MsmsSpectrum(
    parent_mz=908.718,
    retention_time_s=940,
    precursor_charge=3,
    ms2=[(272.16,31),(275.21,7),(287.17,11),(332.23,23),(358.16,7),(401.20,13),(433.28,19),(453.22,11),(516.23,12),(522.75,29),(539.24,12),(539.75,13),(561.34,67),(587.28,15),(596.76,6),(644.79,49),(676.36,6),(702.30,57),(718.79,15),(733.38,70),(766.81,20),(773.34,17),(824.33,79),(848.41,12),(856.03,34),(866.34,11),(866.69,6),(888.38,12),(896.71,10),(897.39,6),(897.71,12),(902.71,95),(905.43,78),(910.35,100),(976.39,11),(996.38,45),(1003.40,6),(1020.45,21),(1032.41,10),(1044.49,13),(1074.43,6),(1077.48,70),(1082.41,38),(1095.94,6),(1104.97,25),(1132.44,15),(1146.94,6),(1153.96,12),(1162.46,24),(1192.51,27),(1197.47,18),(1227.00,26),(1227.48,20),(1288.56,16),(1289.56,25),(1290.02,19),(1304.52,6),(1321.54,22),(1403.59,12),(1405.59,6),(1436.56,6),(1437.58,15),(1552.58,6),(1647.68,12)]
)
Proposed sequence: SALEDKERDEDDEDGDGDGDGATGKK, probability 99%
Theoretical neutral mass: 2723.1278 Da
Matched intensity: 87%
Neutral mass: 2723.132 Da
Fragment ions: 275.21 -> y2 +KK | 332.23 -> y3 +G | 433.28 -> y4 +T | 561.34 -> y6 +GA | 676.36 -> y7 +D | 733.38 -> y8 +G | 848.41 -> y9 +D | 905.43 -> y10 +G | 453.22 -> y10(2+) | 1020.45 -> y11 +D | 1077.48 -> y12 +G | 539.24 -> y12(2+) | 1192.51 -> y13 +D | 596.76 -> y13(2+) | 1321.54 -> y14 +E | 1436.56 -> y15 +D | 718.79 -> y15(2+) | 976.39 -> y19(2+) | 1104.97 -> y21(2+) +KE | 1162.46 -> y22(2+) +D | 1227.00 -> y23(2+) +E | 856.03 -> y24(3+) +L | 272.16 -> b3 +SAL | 401.20 -> b4 +E | 516.23 -> b5 +D | 1044.49 -> b9 | 522.75 -> b9(2+) | 587.28 -> b10(2+) +E | 1288.56 -> b11 +D | 644.79 -> b11(2+) | 1403.59 -> b12 +D | 702.30 -> b12(2+) | 766.81 -> b13(2+) +E | 1647.68 -> b14 +D | 824.33 -> b14(2+) | 910.35 -> b16(2+) +GD | 996.38 -> b18(2+) +GD | 1082.41 -> b20(2+) +GD | 1304.52 -> y14-NH3 | 1095.94 -> y21-H2O(2+) | 1153.96 -> y22-NH3(2+) | 902.71 -> precursor-H2O(3+) | 287.17 -> int(TGK) | 358.16 -> int(LED) | 539.75 -> y12(2+) iso1 | 1289.56 -> b11 iso1

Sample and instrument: Source species: Homo sapiens. Sample conditions: material: peripheral blood mononuclear cell nuclear extract; treatment: none (nuclear proteome); extract: nuclear extract, FASP digest; method: label-free, SAX fractionation; fraction: SAX pH 3. Enzyme: trypsin. Peptide fragmentation: HCD.